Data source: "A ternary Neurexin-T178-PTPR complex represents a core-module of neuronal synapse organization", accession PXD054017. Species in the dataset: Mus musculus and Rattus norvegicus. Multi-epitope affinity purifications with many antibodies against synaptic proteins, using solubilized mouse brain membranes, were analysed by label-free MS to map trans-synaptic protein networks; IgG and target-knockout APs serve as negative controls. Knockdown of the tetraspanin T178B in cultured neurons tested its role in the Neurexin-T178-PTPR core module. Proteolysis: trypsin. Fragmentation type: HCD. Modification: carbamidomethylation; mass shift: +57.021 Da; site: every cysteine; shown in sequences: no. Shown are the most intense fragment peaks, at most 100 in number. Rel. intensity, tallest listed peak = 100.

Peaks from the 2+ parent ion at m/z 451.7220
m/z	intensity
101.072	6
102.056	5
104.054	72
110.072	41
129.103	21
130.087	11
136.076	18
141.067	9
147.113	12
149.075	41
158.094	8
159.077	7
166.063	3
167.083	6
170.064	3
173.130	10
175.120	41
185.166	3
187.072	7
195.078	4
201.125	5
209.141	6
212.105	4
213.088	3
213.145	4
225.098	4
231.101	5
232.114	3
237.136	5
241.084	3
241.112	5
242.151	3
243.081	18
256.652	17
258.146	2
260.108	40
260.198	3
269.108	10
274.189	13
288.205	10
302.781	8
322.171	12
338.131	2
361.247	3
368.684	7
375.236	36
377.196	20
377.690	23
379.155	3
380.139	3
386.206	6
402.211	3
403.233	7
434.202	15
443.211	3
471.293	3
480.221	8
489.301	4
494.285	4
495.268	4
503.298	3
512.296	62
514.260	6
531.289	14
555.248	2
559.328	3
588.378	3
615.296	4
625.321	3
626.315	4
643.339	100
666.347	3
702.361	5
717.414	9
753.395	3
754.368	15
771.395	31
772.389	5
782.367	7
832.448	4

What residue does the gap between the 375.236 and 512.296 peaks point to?
For a gap of 137.060, the match is histidine (H), with residue mass 137.059.

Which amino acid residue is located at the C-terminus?
R, that is, arginine.

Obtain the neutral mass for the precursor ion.
By the relation M = (m/z − 1.00728) × 2, M is 901.429 Da.

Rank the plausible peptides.
MQMHSLR (almost certain, 99%)

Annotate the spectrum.
y5 (643.339); Imm-M (104.054); y4 (512.296); Imm-H (110.072); y1 (175.120); b2 (260.108); y3 (375.236); y6 (771.395); y6-17(2+) (377.690); y6-18(2+) (377.196); b2-17 (243.081); y4(2+) (256.652); y6-17 (754.368); y5(2+) (322.171); internal SL-28 (173.130); y2 (288.205); internal MH (269.108); y1-17 (158.094); y6(2+) (386.206); Imm-Q (101.072); internal SL (201.125); internal MH-28 (241.112); y5-17 (626.315); y4-18 (494.285); y4-17 (495.268); internal HS (225.098); y5-18 (625.321); prec-17(2+) (443.211); a2 (232.114)

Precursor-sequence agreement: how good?
Compared with the calculated m/z (451.7204), the error amounts to +3.6 ppm.

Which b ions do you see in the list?
b2.

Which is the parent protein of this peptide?
Carbonic anhydrase-related protein 10 (Ca10, P61215, Mus musculus), residues 262 to 268; the same sequence is also encoded elsewhere (other genes: 2).